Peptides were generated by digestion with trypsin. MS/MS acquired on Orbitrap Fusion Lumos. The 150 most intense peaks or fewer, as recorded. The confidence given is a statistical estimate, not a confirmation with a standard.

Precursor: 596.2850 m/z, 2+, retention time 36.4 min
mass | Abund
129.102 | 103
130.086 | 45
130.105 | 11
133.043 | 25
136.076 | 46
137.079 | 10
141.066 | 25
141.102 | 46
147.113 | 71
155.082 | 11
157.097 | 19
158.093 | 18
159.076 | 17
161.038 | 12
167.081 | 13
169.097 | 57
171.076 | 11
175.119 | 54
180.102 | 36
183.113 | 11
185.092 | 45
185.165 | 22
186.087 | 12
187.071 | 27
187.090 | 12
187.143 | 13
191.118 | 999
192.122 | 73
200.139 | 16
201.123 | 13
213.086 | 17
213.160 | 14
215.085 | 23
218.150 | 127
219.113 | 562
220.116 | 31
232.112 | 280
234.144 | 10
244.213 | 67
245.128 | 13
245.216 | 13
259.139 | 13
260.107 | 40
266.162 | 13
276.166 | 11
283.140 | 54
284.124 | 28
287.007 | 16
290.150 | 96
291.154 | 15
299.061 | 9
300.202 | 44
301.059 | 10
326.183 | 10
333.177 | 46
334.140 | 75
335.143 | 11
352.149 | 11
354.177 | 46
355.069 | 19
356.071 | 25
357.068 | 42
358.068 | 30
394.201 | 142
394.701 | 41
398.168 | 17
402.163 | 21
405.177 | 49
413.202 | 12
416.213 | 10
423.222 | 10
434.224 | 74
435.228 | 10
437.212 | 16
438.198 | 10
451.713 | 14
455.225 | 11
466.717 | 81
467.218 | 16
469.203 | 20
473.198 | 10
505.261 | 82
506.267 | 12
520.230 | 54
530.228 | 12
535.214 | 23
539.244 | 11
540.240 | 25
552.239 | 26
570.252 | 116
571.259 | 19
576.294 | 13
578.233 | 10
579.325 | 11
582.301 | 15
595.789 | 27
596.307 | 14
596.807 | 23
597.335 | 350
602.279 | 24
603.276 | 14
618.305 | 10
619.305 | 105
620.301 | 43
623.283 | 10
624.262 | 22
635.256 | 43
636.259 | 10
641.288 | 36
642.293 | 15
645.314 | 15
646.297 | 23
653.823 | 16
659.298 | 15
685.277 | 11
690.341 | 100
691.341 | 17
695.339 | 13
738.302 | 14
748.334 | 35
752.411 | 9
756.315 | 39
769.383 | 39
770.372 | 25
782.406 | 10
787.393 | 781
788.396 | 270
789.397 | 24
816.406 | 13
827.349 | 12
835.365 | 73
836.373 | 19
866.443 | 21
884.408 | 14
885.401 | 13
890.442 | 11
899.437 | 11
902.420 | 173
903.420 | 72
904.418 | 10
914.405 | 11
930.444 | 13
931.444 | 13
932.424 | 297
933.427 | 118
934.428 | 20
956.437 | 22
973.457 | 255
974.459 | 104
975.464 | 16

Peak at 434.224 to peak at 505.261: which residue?
The interval measures 71.037 and matches alanine (A), residue mass 71.037.

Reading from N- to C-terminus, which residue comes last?
K = lysine.

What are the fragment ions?
  129.102 y1-H2O
  130.086 y1-NH3
  130.105 y1-H2O isotope
  141.102 PA-CO internal
  147.113 y1
  158.093 AN-CO internal
  159.076 AD-CO internal
  169.097 PA internal
  185.092 DP-CO internal
  186.087 AN internal
  187.071 AD internal
  191.118 a2
  192.122 a2 isotope
  200.139 y2-H2O
  201.123 y2-NH3
  213.086 DP internal
  218.150 y2
  219.113 b2
  220.116 b2 isotope
  283.140 PAN internal
  284.124 ADP internal
  290.150 b3
  291.154 b3 isotope
  333.177 y3
  334.140 FAD internal
  335.143 FAD internal isotope
  354.177 PANA internal
  394.201 y8++
  394.701 y8++ isotope
  398.168 DPAN internal
  402.163 NATD internal
  405.177 b4
  416.213 y4-H2O
  434.224 y4
  435.228 y4 isotope
  451.713 y9++
  455.225 PANAT internal
  505.261 y5
  506.267 y5 isotope
  570.252 PANATD internal
  571.259 PANATD internal isotope
  602.279 y6-NH3
  619.305 y6
  690.341 y7
  691.341 y7 isotope
  769.383 y8-H2O
  770.372 y8-NH3
  787.393 y8
  788.396 y8 isotope
  789.397 y8 2nd isotope
  884.408 y9-H2O
  902.420 y9
  903.420 y9 isotope
  904.418 y9 2nd isotope
  956.437 y10-NH3
  973.457 y10
  974.459 y10 isotope
  975.464 y10 2nd isotope

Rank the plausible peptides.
{"AFADPANATDAK": "99%"}

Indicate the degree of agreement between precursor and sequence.
Taking 596.2857 as the calculated m/z, the error equals -1.1 ppm.

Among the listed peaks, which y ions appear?
y1, y2, y3, y4, y5, y6, y7, y8, y9 and y10.

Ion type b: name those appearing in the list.
b2, b3 and b4.